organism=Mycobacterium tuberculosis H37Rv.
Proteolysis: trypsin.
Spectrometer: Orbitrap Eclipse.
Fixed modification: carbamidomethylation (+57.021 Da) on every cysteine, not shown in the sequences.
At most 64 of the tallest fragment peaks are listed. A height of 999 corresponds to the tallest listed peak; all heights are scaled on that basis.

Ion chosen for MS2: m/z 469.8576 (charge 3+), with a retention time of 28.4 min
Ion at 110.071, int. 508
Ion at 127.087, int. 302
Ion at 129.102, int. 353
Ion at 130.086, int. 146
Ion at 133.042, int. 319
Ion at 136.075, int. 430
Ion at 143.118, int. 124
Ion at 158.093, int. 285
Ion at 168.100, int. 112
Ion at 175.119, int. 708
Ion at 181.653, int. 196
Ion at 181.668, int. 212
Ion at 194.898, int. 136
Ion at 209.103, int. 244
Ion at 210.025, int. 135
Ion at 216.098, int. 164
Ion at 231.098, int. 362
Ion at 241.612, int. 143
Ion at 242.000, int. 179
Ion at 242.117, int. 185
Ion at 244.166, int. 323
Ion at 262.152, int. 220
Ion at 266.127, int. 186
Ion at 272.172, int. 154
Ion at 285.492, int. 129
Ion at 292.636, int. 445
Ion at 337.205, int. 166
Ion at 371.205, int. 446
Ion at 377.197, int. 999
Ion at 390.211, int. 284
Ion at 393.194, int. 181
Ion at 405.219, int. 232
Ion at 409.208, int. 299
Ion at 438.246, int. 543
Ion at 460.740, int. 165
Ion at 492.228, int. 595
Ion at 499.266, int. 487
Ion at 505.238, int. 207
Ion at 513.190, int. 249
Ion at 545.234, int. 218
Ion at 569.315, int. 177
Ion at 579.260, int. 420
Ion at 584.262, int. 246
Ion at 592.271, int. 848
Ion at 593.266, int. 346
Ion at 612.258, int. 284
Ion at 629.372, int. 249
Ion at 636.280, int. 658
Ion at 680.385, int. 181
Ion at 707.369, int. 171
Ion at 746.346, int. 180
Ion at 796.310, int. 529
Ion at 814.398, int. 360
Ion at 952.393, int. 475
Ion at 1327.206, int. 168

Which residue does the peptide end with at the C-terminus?
R = arginine.

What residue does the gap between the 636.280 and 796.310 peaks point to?
Gap 160.030: cysteine (C) with carbamidomethylation, residue mass 160.031.

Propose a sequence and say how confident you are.
  SCAHGVCGSDAMR - confident, 99%

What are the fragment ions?
110.071 is immonium H, 133.042 is immonium C(cam), 158.093 is y1-NH3, 175.119 is y1, 266.127 is int. AHG, 377.197 is y3, 492.228 is y4, 513.190 is b5, 545.234 is y10(2+), 579.260 is y5, 584.262 is a6, 612.258 is b6, 636.280 is y6, 796.310 is y7, 952.393 is y9

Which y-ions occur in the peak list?
y1, y3, y4, y5, y6, y7, y9 and y10.